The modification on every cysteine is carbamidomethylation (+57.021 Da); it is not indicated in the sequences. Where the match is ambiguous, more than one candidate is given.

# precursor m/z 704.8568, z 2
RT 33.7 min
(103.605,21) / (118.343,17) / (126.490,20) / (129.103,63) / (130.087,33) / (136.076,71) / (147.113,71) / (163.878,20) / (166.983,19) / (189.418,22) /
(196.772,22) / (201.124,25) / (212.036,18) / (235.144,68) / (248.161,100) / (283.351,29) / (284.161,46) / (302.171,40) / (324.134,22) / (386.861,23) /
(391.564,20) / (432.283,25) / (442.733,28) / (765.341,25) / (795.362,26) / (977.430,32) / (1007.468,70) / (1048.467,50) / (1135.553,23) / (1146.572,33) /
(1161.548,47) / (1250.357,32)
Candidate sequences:
* VYGGDDRVDAITK [fairly confident, 90%]
Molecular formula: C60H97N17O22; Share of listed intensity explained: 51%; Cleavages seen: 5 of 12; Organism: Dicentrarchus labrax
Fragment matches: y2 (248.161), Y immonium (136.076), y1 (147.113), a2 (235.144), y1-H2O (129.103), b10 (1048.467), b11 (1161.548), y1-NH3 (130.087), y11 (1146.572), b9 (977.430), y4 (432.283)

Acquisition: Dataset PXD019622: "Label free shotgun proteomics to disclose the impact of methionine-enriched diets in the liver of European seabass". The sample originates from Dicentrarchus labrax. Sample conditions: material: liver; time: 85 days of feeding. Protease for the digest: trypsin. Recorded on Q Exactive.